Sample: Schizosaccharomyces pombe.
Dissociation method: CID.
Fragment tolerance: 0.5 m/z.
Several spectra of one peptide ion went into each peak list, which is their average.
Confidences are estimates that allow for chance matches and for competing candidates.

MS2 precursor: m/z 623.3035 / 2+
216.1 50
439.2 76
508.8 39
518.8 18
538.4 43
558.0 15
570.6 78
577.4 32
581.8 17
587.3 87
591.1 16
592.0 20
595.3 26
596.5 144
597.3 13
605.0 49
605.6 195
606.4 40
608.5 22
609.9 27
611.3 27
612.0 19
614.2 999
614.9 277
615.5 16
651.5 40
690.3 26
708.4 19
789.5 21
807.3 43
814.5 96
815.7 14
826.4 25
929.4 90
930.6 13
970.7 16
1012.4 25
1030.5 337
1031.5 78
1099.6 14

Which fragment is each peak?
y3+ at 439.2 | y4+ at 538.4 | y5+ at 651.5 | y6+ at 814.5 | y7+ at 929.4 | y8+ at 1030.5 | b2+ at 216.1 | b5+ at 595.3 | b6+ at 708.4 | b7+ at 807.3 | y8-H2O+ at 1012.4 | b5-H2O+ at 577.4 | b6-H2O+ at 690.3 | b7-H2O+ at 789.5 | prec-H2O++ at 614.2 | y7+ M+1 at 930.6 | y8+ M+1 at 1031.5

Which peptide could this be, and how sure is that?
SQTDYIVYEK
Conf.: 99%

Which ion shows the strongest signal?
Identity of m/z 614.2: prec-H2O++ - the whole peptide after loss of water.

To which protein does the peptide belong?
Vacuolar membrane protease (SPCC1919.12c, O94479), residues 263 to 272.

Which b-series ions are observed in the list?
b2, b5, b6 and b7.